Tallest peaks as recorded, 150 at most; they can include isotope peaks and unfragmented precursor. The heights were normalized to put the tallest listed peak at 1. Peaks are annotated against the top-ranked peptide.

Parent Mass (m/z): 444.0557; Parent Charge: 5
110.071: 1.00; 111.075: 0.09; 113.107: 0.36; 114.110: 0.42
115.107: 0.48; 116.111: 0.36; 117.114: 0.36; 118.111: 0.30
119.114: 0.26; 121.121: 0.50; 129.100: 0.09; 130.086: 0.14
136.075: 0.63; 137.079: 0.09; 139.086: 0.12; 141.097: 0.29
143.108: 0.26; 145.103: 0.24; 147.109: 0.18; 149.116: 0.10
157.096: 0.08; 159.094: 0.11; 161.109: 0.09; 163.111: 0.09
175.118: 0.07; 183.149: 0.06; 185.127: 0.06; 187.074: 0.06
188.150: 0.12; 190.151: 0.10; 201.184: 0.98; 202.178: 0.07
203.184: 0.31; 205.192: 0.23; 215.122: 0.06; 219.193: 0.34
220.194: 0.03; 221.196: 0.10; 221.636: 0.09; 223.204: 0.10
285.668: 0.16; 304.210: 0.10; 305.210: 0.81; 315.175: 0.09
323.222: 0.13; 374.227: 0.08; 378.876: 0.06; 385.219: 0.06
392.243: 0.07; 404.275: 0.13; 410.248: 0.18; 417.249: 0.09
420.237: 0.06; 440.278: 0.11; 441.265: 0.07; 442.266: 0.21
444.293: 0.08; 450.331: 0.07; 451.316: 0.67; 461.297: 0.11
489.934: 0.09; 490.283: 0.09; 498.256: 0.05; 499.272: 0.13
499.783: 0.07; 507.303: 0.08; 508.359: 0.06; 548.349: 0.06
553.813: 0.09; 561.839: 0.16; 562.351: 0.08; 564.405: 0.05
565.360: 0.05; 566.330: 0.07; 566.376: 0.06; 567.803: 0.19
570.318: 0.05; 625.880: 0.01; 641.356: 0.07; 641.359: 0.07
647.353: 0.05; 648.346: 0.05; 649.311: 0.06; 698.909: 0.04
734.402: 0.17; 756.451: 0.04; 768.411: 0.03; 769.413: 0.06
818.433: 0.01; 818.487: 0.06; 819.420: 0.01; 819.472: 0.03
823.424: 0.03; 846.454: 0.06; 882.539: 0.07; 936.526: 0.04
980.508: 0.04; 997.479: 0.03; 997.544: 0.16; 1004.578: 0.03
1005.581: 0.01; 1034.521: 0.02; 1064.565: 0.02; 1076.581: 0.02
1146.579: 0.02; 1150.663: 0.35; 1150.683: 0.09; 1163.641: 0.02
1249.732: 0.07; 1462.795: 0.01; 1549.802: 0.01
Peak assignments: 451.316 y1 +K[+304.2054]; 565.360 y2 +N; 442.266 b1 +[+304.2054]-H; 221.636 b1++; 570.318 b2 +Q; 285.668 b2++; 641.359 b3 +A; 769.413 b4 +Q; 385.219 b4++; 997.544 b6 +ID; 499.272 b6++; 567.803 b7++ +H; 378.876 b7+++; 489.934 b10+++ +YLG; 980.508 b6-NH3; 110.071 Imm-H; 136.075 Imm-Y; 305.210 intact tag; 113.107 reporter; 114.110 reporter; 115.107 reporter; 116.111 reporter; 117.114 reporter; 118.111 reporter; 119.114 reporter; 121.121 reporter; 111.075 Imm-H 13C; 137.079 Imm-Y 13C
Top hit: [+304.2054]-HQAQIDHYLGLANK[+304.2054] [near certain, 99%]
PTMs: an iTRAQ 8-plex tag on the N-terminus and an iTRAQ 8-plex tag on K14
Elemental formula: C85[13C]14H158N28[15N]2O27
Calculated monoisotopic mass: 2215.2323 Da
Precursor mass error: +4.4 ppm
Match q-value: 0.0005
Protein match: Reticulon-4 (RTN4, Q9NQC3)
Position in protein: 1158-1171
Precursor neutral mass: 2215.242 Da

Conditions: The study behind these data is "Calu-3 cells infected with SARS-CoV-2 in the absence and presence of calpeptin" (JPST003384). Material from Homo sapiens was analysed. The sample: strain: Calu-3; material: cells. Proteins were subjected to digestion with trypsin. Instrument | TripleTOF 5600.